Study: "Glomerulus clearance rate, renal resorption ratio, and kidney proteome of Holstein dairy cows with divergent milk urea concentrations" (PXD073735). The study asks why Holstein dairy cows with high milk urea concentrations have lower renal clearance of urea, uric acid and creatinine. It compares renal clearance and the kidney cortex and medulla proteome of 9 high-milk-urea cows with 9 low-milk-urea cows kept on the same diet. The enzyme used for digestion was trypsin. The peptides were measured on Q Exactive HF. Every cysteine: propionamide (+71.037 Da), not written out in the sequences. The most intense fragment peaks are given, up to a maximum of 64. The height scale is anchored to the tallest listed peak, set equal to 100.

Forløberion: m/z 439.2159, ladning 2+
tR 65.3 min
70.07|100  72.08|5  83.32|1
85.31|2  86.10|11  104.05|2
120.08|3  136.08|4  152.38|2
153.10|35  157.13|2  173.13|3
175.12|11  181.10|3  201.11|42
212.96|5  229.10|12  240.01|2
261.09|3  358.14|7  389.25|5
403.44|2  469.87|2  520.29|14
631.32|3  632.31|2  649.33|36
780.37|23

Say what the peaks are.
70.07 -> Imm-P, 86.10 -> Imm-L/I, 104.05 -> Imm-M, 175.12 -> y1, 201.11 -> a2, 229.10 -> b2, 261.09 -> int(ME), 358.14 -> b3, 389.25 -> y3, 520.29 -> y4, 631.32 -> y5-H2O, 649.33 -> y5, 780.37 -> y6

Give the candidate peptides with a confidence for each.
PMEMTIR - confident

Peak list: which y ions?
y1, y3, y4, y5 and y6.

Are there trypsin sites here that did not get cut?
None.